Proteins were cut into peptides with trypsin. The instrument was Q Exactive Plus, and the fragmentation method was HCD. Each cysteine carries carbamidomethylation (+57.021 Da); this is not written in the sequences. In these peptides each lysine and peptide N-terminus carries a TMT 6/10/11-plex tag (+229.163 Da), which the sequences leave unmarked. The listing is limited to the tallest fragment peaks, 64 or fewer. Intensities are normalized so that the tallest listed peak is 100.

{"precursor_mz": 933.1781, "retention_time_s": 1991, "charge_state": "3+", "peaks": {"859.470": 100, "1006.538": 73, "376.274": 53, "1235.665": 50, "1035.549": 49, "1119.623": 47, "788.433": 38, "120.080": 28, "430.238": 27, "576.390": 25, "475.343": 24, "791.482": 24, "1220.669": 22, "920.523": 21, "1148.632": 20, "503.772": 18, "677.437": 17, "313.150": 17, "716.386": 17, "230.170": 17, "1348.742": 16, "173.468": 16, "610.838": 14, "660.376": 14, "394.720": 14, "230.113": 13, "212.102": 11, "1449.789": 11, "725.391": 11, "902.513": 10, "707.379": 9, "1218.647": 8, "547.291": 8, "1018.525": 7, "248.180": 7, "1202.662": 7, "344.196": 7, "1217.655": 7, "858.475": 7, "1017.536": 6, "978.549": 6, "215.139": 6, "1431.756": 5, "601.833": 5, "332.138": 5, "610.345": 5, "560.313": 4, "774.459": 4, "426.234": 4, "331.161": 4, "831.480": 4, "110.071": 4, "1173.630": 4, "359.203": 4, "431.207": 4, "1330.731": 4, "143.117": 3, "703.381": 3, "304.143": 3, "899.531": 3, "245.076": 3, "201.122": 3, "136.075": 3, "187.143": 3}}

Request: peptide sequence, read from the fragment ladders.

The neutral mass is 2796.512 Da for the 3+ precursor at m/z 933.1781.

With water plus a proton (19.018) as the starting point, the y ladder from the C-terminus reads:
y1 376.274: +357.256 = K(+229.16)
y2 475.343: +99.069 = V
y3 576.390: +101.047 = T
y4 677.437: +101.047 = T
y5 791.482: +114.045 = N
y6 920.523: +129.041 = E
y7 1035.549: +115.026 = D
y8 1148.632: +113.083 = L/I
y9 1235.665: +87.033 = S
The gap from the last y ion to the whole peptide (MH+) is 1561.85, which corresponds to unidentified residues

From a start of one proton (1.007), the b ions read from the N-terminal end:
b? 547.291: +546.284 = a gap consistent with M + W, after taking off the terminal +229.16
b? 660.376: +113.085 = L/I
b? 788.433: +128.057 = a gap consistent with Q, or A + G
b? 859.470: +71.037 = A
b? 1006.538: +147.068 = F
b? 1119.623: +113.085 = L/I
b? 1220.669: +101.046 = T

b 1220.669 plus y 1235.665 differs from the neutral mass plus two protons by 342.19 = a gap consistent with R + W

These steps get as far as <546.284>L<128.057>AFLT<342.19>SLDENTTVK, leaving the gaps open. L = Leu or Ile.

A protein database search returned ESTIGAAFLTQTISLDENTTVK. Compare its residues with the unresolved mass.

- (tmt)-EST: calculated 546.285, observed 546.284
- GA: calculated 128.059, observed 128.057
- QTI: calculated 342.190, observed 342.19
Whole peptide: calculated 2796.516 Da, measured 2796.512.

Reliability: 98%
Fragment annotation:
mz,ion
120.080,imm. F
187.143,internal-TI-28
201.122,internal-IS
212.102,internal-TQ-18
215.139,internal-TI
230.113,internal-TQ
230.170,intact tag
245.076,internal-DE
313.150,internal-TQT-18
331.161,internal-TQT
376.274,y1
475.343,y2
547.291,b3
576.390,y3
660.376,b4
677.437,y4
774.459,y5-17
788.433,b6
791.482,y5
831.480,a7
859.470,b7
902.513,y6-18
920.523,y6
978.549,a8
1006.538,b8
1017.536,y7-18
1018.525,y7-17
1035.549,y7
1119.623,b9
1148.632,y8
1202.662,b10-18
1217.655,y9-18
1218.647,y9-17
1220.669,b10
1235.665,y9
1431.756,b12-18